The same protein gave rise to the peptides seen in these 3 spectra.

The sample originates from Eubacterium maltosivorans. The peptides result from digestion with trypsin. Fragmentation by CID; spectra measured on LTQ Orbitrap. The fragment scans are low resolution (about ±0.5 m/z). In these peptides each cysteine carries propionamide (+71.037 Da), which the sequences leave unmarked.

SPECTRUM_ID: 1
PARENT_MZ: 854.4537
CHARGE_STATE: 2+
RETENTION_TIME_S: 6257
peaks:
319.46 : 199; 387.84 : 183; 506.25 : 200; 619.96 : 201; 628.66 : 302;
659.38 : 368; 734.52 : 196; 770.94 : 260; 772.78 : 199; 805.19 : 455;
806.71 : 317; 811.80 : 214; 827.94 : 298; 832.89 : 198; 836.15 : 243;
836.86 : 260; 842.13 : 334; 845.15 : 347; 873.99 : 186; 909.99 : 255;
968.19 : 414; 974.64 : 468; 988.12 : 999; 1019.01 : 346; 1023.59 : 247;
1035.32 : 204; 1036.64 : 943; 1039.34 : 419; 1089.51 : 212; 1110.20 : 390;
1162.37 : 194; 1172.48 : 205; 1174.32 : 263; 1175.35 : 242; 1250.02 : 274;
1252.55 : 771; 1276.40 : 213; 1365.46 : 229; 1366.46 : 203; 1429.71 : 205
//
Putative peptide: VDKIYDTTLNIIHY
P(correct): 99%
Alternative assignments: n/a
Assignments: y5 659.38 | y8 974.64 | y9 1089.51 | y10 1252.55 | y11 1365.46 | y13++ 805.19 | b6 734.52 | precursor-H2O++ 845.15 | y11 isotope 1366.46

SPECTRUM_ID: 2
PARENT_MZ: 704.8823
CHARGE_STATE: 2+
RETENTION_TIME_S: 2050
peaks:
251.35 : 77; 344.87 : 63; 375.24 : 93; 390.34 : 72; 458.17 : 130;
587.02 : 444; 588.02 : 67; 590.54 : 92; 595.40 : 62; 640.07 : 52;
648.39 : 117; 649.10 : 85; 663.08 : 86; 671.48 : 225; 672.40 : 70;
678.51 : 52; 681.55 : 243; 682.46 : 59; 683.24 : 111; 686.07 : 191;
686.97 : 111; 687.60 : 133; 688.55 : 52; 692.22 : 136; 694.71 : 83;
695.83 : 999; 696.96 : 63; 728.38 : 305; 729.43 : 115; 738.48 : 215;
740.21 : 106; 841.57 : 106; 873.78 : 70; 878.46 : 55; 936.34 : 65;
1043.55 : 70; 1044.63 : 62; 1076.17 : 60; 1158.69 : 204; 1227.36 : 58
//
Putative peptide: IHDTTLGPALGGTR
P(correct): 99%
Alternative assignments: n/a
Assignments: y4 390.34 | y7 671.48 | y8 728.38 | y9 841.57 | y11 1043.55 | y12 1158.69 | y13++ 648.39 | b2 251.35 | b6 681.55 | b7 738.48 | precursor-H2O++ 695.83 | y7 isotope 672.40 | b6 isotope 682.46 | y8 isotope 729.43

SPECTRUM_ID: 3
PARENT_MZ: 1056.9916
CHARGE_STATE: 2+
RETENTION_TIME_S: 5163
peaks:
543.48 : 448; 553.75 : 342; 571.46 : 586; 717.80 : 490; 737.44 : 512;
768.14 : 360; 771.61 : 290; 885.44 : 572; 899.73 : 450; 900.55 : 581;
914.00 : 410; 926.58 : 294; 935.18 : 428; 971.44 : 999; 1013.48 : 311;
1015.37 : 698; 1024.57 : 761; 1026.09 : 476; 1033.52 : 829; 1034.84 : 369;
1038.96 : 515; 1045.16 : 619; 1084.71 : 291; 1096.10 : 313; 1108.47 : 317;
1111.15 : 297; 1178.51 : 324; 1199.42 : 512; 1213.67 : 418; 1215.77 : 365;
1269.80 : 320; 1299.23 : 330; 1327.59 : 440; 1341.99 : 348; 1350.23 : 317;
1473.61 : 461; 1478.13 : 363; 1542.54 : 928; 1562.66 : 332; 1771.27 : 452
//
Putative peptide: EDVNINTQDIAYMQETTK
P(correct): 99%
Alternative assignments: n/a
Assignments: y6 737.44 | y7 900.55 | y8 971.44 | y9 1084.71 | y10 1199.42 | y11 1327.59 | y13 1542.54 | y13++ 771.61 | y15++ 885.44 | y16++ 935.18 | b5 571.46 | b11 1213.67

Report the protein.
Glu/Leu/Phe/Val dehydrogenase (CPZ25_019405, A0A4P9CF56).

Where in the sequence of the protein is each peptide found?
IHDTTLGPALGGTR (31-44), EDVNINTQDIAYMQETTK (114-131), VDKIYDTTLNIIHY (309-322).

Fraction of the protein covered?
Sequence coverage is 13% (46 of 347 residues).